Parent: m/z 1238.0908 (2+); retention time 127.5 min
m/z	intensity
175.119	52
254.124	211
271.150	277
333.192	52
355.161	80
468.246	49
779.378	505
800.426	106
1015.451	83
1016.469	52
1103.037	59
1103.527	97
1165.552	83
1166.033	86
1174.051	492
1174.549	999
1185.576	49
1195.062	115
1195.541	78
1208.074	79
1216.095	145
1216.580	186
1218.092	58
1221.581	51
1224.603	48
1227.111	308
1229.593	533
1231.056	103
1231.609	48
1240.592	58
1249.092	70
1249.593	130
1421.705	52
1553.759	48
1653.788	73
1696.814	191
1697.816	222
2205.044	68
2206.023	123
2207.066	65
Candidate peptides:
1. NRPPGAADNTAWAVMTPQELWK, carrying a sodium ion in place of a proton (+21.982 Da) at an undetermined site: 0.40
Precursor neutral mass: 2474.167 Da
Fragment ions:
y_2: 333.192
y_10: 1224.603
y_14: 1696.814
y_20: 2205.044
y_20^2+: 1103.037
b_2: 271.150
b_8: 779.378
b_14: 1421.705
b_16: 1653.788
b_19^2+: 1015.451
b_2-NH3: 254.124
p-NH3^2+: 1229.593
y_14 isotope: 1697.816

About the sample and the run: The study's record names Homo sapiens and Mus musculus. The protein sample was treated with trypsin for digestion. Run on Q Exactive.